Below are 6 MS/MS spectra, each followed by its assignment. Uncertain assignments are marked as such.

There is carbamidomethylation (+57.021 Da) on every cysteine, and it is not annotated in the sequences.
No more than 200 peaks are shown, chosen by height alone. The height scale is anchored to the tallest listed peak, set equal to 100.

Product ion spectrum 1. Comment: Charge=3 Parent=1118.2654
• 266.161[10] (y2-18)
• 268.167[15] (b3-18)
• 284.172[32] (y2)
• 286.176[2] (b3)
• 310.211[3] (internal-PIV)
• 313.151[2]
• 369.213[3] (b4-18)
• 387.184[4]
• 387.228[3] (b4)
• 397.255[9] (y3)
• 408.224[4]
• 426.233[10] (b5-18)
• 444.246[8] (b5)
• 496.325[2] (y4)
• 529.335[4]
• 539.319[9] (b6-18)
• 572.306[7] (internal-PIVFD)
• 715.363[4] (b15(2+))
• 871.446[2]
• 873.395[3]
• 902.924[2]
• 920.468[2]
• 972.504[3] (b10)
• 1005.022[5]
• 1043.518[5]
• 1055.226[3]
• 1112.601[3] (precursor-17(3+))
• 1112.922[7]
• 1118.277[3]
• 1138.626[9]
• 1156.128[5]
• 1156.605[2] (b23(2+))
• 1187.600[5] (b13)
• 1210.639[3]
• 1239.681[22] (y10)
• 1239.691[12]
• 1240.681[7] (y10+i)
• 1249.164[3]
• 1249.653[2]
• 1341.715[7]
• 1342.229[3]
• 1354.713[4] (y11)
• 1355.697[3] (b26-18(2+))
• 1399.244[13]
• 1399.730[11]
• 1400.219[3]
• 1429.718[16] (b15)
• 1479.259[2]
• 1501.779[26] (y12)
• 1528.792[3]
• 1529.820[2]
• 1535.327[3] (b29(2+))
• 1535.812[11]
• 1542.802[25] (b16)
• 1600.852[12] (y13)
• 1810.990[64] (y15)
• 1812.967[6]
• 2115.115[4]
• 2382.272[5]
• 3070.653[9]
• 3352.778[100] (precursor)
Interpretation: ATITGIDGKDAGSIELPIVFDTPYRPEVIHK
Reliability: 0.99
Competing matches: none in contention
Modified residues: none
Precursor mass error: +0.9 ppm
Matched intensity: 72%
Protein: 50S ribosomal protein L4p (rpl4p, A0A060HNB3)
Species: Nitrososphaera viennensis
Order taken from the database: A1-I3, I6-D10, A11-S13, I14-E15, P17-I18, T22-P23, Y24-E27, H30-K31

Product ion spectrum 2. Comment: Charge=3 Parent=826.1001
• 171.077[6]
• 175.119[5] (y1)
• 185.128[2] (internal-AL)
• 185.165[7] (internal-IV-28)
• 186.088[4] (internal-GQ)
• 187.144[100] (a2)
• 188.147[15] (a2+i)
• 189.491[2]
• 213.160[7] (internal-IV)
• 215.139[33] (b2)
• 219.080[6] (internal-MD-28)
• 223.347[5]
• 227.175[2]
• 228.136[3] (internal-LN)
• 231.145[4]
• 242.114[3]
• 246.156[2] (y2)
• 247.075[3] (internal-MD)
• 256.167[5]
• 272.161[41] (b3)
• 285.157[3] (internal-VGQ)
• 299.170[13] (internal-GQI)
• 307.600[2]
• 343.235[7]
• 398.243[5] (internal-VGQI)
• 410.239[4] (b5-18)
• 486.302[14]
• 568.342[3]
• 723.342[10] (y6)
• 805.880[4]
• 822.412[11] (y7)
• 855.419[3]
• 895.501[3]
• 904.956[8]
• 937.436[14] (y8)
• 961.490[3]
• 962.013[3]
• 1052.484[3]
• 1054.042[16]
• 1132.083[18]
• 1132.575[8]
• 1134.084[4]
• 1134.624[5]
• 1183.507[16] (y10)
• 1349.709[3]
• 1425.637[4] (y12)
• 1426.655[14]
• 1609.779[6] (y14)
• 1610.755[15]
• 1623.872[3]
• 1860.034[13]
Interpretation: TLGVGQIVVALNKMDDVGYQEAR
Reliability: 0.99
Competing matches: none in contention
Modified residues: none
Precursor mass error: -0.3 ppm
Matched intensity: 64%
Protein: Elongation factor 1-alpha (ef1a, A0A060HQ54)
Species: Nitrososphaera viennensis
Order taken from the database: T1-L2, V4-V9, A10-L11, N12-K13, M14-D15, G18-E21

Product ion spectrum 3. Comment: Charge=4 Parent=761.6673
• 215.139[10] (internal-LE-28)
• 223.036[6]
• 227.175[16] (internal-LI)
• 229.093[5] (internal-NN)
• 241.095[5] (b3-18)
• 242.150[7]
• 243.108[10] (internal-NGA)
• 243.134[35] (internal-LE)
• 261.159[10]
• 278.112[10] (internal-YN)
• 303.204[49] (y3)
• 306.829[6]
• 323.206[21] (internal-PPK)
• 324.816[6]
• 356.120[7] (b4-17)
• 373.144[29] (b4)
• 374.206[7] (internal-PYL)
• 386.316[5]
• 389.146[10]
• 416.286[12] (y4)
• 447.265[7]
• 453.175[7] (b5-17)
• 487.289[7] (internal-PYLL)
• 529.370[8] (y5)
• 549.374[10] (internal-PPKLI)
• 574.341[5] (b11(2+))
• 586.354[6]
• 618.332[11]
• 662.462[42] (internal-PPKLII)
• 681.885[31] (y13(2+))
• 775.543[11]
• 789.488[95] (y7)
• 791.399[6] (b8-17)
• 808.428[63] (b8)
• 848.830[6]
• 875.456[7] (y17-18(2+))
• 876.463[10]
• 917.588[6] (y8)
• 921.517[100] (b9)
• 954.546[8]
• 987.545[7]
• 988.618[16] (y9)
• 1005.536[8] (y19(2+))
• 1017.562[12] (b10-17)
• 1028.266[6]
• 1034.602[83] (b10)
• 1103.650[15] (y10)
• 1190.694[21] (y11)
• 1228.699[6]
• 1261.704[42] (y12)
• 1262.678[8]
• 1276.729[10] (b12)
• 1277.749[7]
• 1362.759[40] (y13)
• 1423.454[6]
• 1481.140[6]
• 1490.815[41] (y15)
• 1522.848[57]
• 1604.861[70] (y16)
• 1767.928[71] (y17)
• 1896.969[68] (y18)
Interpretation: GSNNPPKLIILEYNGATASDAKPYLLVGK
Reliability: 0.99
Competing matches: none in contention
Modified residues: none
Precursor mass error: +0.4 ppm
Matched intensity: 84%
Protein: Probable cytosol aminopeptidase (pepA, A0A060HHF3)
Species: Nitrososphaera viennensis
Order taken from the database: G1-N4, P5-L8, G15-A16, P23-Y24, V27-K29

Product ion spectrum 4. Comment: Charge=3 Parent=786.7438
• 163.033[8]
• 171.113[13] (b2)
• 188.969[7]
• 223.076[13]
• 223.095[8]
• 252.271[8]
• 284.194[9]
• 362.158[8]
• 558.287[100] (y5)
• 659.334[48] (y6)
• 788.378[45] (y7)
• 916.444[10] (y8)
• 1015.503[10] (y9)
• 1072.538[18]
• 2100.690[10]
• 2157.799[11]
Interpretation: AVTDLLGVLGEFAGVQETPENAK
Reliability: 0.90
Competing matches: none in contention
Modified residues: none
Precursor mass error: -0.8 ppm
Matched intensity: 69%
Protein: Lysine--tRNA ligase (lysS, A0A060HGF0)
Species: Nitrososphaera viennensis
Order taken from the database: A1-V2, T3-G14, P19-K23

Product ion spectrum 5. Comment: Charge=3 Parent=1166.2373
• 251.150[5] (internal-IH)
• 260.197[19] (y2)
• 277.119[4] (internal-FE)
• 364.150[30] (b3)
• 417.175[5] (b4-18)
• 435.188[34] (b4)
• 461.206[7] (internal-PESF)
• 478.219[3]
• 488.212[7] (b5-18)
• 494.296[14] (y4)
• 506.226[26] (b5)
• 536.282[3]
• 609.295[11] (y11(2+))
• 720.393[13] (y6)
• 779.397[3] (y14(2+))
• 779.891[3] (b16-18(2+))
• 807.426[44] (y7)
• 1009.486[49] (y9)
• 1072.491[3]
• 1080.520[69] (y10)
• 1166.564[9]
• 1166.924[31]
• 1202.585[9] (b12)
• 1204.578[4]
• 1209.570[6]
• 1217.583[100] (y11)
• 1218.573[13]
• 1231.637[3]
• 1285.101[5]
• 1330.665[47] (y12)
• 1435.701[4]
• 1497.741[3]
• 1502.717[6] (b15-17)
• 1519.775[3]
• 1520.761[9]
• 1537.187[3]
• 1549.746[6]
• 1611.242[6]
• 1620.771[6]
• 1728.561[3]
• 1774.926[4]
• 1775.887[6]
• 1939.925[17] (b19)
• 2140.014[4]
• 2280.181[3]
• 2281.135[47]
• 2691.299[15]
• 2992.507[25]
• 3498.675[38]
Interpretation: SFEAAPGTIRGDFGLGFTDNIIHASDSPESFIK
Reliability: 0.90
Competing matches: none in contention
Modified residues: none
Precursor mass error: -1.3 ppm
Matched intensity: 66%
Protein: Nucleoside diphosphate kinase (NVIE_029280, A0A060HUV7)
Species: Nitrososphaera viennensis
Order taken from the database: S1-E3, P6-D12, F13-D19, N20-I21, S25-D26, P28-E29, S30-F31, I32-K33

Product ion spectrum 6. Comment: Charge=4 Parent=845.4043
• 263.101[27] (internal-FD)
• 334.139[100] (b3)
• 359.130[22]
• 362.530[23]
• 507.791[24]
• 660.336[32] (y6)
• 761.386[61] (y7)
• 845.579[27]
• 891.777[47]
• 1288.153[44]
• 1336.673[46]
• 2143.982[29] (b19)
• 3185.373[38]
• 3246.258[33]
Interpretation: AFDWGMPPHSGWGLGYDRLMMVLTGSQNVR
Reliability: 0.60
Competing matches: none in contention

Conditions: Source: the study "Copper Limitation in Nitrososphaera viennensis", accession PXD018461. Biological source: Nitrososphaera viennensis EN76. The protein sample was treated with trypsin for digestion. The instrument used was Q Exactive Plus. Fragments with a clear isotope pattern were recalculated as singly charged ions.